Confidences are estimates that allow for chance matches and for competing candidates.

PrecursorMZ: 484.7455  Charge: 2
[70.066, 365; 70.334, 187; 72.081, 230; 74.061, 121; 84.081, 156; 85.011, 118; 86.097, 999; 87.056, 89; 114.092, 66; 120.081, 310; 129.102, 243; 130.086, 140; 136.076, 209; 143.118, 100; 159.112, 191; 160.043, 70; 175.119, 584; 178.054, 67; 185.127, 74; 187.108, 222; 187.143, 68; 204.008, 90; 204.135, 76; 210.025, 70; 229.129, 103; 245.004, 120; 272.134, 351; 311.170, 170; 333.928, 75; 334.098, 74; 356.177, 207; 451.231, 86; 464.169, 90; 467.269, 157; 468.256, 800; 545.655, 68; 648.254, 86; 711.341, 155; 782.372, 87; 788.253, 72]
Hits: {"SVAPYFER": "95%"}
Mods: none
Chemical formula: C45H65N11O13
Explained intensity: 34%
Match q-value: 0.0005
From protein: ATPase-like protein (Fjoh_3708, A5FDJ0)
Position in protein: 211-218
Taxon: Flavobacterium johnsoniae
Measured neutral mass: 967.476 Da
Residues the ladder does not order: S1-V2, P4-Y5, F6-E7
Identified fragments: 175.119: y1, 451.231: y3, 711.341: y5, 356.177: y5^2, 187.108: b2, 159.112: a2, 70.066: imm P, 72.081: imm V, 120.081: imm F, 136.076: imm Y

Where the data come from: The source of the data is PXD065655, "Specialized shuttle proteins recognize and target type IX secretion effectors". Sample organism: Flavobacterium johnsoniae. Cells cross-linked with DSSO, lysed in DDM, anti-GFP agarose pull-down, short SDS-PAGE stacking, in-gel trypsin digest; nanoLC C18 50 cm, Q Exactive Plus, data-dependent top-10 HCD, label-free quantification. Conditions of this sample: strain: CJ1827 (streptomycin-resistant derivative of ATCC 17061); material: cell lysate; medium: Casitone Yeast Extract (CYE); extract: anti-GFP co-immunoprecipitation after DSSO cross-linking. Proteolysis: trypsin. Data acquired on Q Exactive Plus. These are deconvoluted peaks, so an ion of higher charge, the precursor included, can appear at its 1+ m/z.